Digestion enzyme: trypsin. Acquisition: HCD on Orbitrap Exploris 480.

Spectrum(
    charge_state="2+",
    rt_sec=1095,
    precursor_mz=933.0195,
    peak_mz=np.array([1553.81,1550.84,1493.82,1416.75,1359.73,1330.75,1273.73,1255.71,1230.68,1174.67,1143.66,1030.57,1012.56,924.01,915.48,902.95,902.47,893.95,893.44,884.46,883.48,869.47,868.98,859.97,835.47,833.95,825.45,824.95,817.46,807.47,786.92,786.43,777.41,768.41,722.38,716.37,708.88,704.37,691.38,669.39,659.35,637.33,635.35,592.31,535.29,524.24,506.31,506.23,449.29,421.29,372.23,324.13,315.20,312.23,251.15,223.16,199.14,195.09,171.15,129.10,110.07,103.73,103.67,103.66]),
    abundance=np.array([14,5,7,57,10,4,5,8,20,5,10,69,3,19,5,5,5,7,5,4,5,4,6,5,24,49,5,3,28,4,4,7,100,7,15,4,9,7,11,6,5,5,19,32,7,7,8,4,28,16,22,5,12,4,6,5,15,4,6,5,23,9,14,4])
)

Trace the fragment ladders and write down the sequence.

The neutral mass is 1864.024 Da for the 2+ precursor at m/z 933.0195.

y series, read from the C-terminus, starting from water plus a proton (19.018):
y? 315.20: +296.18 = unidentified residues
y? 372.23: +57.03 = G
y? 535.29: +163.06 = Y
y? 592.31: +57.02 = G
y? 691.38: +99.07 = V
y? 1030.57: +339.19 = unidentified residues
y? 1143.66: +113.09 = L/I
y? 1230.68: +87.02 = S
y? 1359.73: +129.05 = E
y? 1416.75: +57.02 = G
y? 1553.81: +137.06 = H
From the end of the y ladder to the whole peptide (MH+): 311.22 = unidentified residues

b ladder (N-terminus first), start = proton (1.007):
b2 199.14: +198.13 = a mass that would fit V + V
b3 312.23: +113.09 = L/I
b4 449.29: +137.06 = H
b5 506.31: +57.02 = G
b6 635.35: +129.04 = E
b7 722.38: +87.03 = S
b8 835.47: +113.09 = L/I
b? 1174.67: +339.20 = unidentified residues
b? 1273.73: +99.06 = V
b? 1330.75: +57.02 = G
b? 1493.82: +163.07 = Y
b? 1550.84: +57.02 = G
Remaining mass between the last b ion and MH+ - H2O: 296.18 = unidentified residues

So far the sequence reads [198.13 Da]LHGESL[339.20 Da]VGYG[296.18 Da], with masses in place of the unread parts. Leu and Ile weigh the same, so both are written L.

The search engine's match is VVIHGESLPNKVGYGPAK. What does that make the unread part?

Gap 198.13 -> VV (198.137)
Gap 339.20 -> PNK (339.191)
Gap 296.18 -> PAK (296.185)
Whole peptide: calculated 1864.021 Da, measured 1864.024.

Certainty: almost certain, 99%
Peaks accounted for:
immonium H: 110.07
y1-H2O: 129.10
a2: 171.15
internal HG: 195.09
b2: 199.14
internal IH-CO: 223.16
internal IH: 251.15
b3: 312.23
y3: 315.20
internal HGE: 324.13
y4: 372.23
a4: 421.29
b4: 449.29
b5: 506.31
y5: 535.29
y6: 592.31
b6: 635.35
y7: 691.38
b7-H2O: 704.37
y14++: 708.88
b7: 722.38
y15-H2O++: 768.41
y15++: 777.41
a8: 807.47
b8-H2O: 817.46
y16-H2O++: 824.95
y16-H2O++ isotope: 825.45
y16++: 833.95
b8: 835.47
b17++: 859.97
y17++: 883.48
precursor-H2O++: 924.01
y10: 1030.57
y11: 1143.66
b11: 1174.67
y12: 1230.68
b12-H2O: 1255.71
b12: 1273.73
b13: 1330.75
y13: 1359.73
y14: 1416.75
b14: 1493.82
b15: 1550.84
y15: 1553.81